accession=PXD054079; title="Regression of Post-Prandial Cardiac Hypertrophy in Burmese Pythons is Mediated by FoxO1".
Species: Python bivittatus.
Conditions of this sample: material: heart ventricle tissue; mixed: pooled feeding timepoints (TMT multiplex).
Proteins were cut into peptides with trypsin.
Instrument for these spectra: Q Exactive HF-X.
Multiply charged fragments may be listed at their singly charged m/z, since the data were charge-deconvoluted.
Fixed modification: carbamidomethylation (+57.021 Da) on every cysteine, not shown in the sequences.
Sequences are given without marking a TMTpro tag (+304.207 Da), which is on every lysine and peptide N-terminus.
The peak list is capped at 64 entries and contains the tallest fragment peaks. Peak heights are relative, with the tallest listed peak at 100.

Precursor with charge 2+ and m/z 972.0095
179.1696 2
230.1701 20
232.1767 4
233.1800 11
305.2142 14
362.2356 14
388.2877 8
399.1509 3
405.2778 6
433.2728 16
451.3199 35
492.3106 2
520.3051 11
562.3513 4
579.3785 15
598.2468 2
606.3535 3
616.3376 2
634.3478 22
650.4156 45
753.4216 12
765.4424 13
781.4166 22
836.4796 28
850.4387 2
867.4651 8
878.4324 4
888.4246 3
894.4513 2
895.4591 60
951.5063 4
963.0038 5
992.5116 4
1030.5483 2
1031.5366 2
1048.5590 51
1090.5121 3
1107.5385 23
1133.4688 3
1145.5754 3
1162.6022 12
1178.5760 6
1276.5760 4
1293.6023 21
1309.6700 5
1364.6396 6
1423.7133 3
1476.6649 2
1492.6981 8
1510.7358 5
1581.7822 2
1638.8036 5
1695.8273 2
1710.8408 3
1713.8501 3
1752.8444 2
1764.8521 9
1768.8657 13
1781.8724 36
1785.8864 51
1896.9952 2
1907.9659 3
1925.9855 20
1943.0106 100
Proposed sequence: GASNFNPDADAQK
Chance of being right: 99%
PTMs: only the fixed ones; Elemental formula: C71[13C]14H133N19[15N]4O28; Calculated mass: 1942.0041 Da; Share of listed intensity explained: 75%
Annotated peaks:
179.1696 2 n/a
230.1701 20 n/a
232.1767 4 n/a
233.1800 11 n/a
305.2142 14 whole tag
362.2356 14 b1
388.2877 8 n/a
399.1509 3 internal-PDAD
405.2778 6 a2
433.2728 16 b2
451.3199 35 y1
492.3106 2 a3
520.3051 11 b3
562.3513 4 y2-NH3
579.3785 15 y2
598.2468 2 internal-PDADAQ
606.3535 3 a4
616.3376 2 b4-H2O
634.3478 22 b4
650.4156 45 y3
753.4216 12 a5
765.4424 13 y4
781.4166 22 b5
836.4796 28 y5
850.4387 2 n/a
867.4651 8 a6
878.4324 4 b6-NH3
888.4246 3 n/a
894.4513 2 n/a
895.4591 60 b6
951.5063 4 y6
963.0038 5 precursor-H2O 2+
992.5116 4 b7
1030.5483 2 y7-H2O
1031.5366 2 y7-NH3
1048.5590 51 y7
1090.5121 3 b8-NH3
1107.5385 23 b8
1133.4688 3 n/a
1145.5754 3 y8-NH3
1162.6022 12 y8
1178.5760 6 b9
1276.5760 4 b10-NH3
1293.6023 21 b10
1309.6700 5 y9
1364.6396 6 b11
1423.7133 3 y10
1476.6649 2 n/a
1492.6981 8 b12
1510.7358 5 y11
1581.7822 2 y12
1638.8036 5 n/a
1695.8273 2 n/a
1710.8408 3 n/a
1713.8501 3 n/a
1752.8444 2 n/a
1764.8521 9 n/a
1768.8657 13 n/a
1781.8724 36 n/a
1785.8864 51 n/a
1896.9952 2 n/a
1907.9659 3 n/a
1925.9855 20 n/a
1943.0106 100 precursor